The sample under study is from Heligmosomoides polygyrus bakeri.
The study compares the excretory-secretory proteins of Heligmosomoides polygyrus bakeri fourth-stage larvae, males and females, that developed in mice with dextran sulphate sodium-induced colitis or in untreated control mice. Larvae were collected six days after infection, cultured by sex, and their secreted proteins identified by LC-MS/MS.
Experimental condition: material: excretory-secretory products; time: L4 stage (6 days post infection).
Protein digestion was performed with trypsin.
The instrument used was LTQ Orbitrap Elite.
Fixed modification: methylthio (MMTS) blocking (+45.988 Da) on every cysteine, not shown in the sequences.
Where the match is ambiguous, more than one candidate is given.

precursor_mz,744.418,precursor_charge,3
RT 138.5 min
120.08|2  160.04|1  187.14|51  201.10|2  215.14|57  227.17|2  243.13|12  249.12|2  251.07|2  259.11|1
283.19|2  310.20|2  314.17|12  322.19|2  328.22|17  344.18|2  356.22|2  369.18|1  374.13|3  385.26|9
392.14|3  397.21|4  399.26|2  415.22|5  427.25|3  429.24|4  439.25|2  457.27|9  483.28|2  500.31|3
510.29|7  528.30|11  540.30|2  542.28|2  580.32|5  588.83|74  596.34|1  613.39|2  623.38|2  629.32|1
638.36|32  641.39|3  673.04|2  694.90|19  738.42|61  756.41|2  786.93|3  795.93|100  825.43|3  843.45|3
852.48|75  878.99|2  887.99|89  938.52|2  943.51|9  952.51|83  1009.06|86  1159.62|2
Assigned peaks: 187.14 is a2; 215.14 is b2; 227.17 is internal-LL; 243.13 is internal-LE; 314.17 is internal-LEA; 328.22 is b3; 356.22 is internal-LLE; 385.26 is y3; 415.22 is internal-DSIV; 427.25 is internal-LLEA; 439.25 is b4-H2O; 457.27 is b4; 510.29 is b5-H2O; 528.30 is b5; 540.30 is y9 2+; 580.32 is y10-NH3 2+; 588.83 is y10 2+; 613.39 is a6; 623.38 is b6-H2O; 638.36 is y11 2+; 641.39 is b6; 673.04 is y18 3+; 694.90 is y12 2+; 738.42 is y13 2+; 756.41 is b7; 786.93 is y14-H2O 2+; 795.93 is y14 2+; 825.43 is b8-H2O; 843.45 is b8; 852.48 is y15 2+; 878.99 is y16-H2O 2+; 887.99 is y16 2+; 938.52 is b9-H2O; 943.51 is y17-H2O 2+; 952.51 is y17 2+; 1009.06 is y18 2+; 1159.62 is y10-NH3
Sequence: TLLEALDSIVPPQRPTDRPL
Reliability: confident, 99%
Other possibilities: none
Mods: none; Chemical formula: C99H167N27O31; Calculated mass: 2230.2321 Da; Backbone bonds with an ion: 11 of 19; Protein: Elongation factor 1-alpha (HPBE_LOCUS22187, A0A183GHW9); Observed mass: 2230.232 Da; Peptide ends: one end was not made by the enzyme; Order not shown by the fragments: T1-L2, P12-D17, R18-L20